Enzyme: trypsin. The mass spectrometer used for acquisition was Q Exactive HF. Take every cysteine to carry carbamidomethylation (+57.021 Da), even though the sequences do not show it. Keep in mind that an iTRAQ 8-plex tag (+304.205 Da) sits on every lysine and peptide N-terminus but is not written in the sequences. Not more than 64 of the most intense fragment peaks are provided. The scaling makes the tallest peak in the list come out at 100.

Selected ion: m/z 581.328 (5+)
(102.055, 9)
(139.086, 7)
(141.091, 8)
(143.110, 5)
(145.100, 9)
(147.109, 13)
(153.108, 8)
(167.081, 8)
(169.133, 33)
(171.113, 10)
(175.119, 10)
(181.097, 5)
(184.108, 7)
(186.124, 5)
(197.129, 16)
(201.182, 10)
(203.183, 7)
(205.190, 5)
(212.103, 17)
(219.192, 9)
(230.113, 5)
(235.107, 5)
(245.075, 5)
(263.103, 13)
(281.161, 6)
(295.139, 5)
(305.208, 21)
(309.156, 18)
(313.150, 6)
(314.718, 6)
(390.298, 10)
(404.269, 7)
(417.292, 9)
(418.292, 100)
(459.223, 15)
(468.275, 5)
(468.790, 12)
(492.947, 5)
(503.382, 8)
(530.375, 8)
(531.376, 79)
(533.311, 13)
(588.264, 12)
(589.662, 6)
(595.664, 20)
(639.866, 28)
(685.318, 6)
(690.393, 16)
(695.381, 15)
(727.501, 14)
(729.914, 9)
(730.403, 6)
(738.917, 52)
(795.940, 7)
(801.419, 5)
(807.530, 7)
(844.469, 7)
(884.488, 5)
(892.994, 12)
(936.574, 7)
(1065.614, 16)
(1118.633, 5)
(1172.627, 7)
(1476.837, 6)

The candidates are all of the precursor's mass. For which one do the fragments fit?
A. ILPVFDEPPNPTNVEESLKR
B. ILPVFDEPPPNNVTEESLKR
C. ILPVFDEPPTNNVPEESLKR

A fits best.

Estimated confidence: confident
Identified fragments: 175.12: y1 | 807.53: y4 | 404.27: y4²⁺ | 936.57: y5 | 468.79: y5²⁺ | 1065.61: y6 | 533.31: y6²⁺ | 639.87: y8²⁺ | 690.39: y9²⁺ | 1476.84: y10 | 738.92: y10²⁺ | 492.95: y10³⁺ | 795.94: y11²⁺ | 844.47: y12²⁺ | 892.99: y13²⁺ | 595.66: y13³⁺ | 418.29: b1 | 531.38: b2 | 727.50: b4 | 1118.63: b7 | 729.91: y10-H2O²⁺ | 730.40: y10-NH3²⁺ | 884.49: y13-NH3²⁺ | 390.30: a1 | 503.38: a2 | 169.13: int. PV-CO | 184.11: int. PN-CO | 197.13: int. PV | 212.10: int. PN | 235.11: int. FD-CO | 245.08: int. DE | 263.10: int. FD | 295.14: int. NPT-H2O | 309.16: int. PPN | 313.15: int. NPT | 459.22: int. PVFD | 588.26: int. PVFDE | 685.32: int. PVFDEP | 102.06: imm E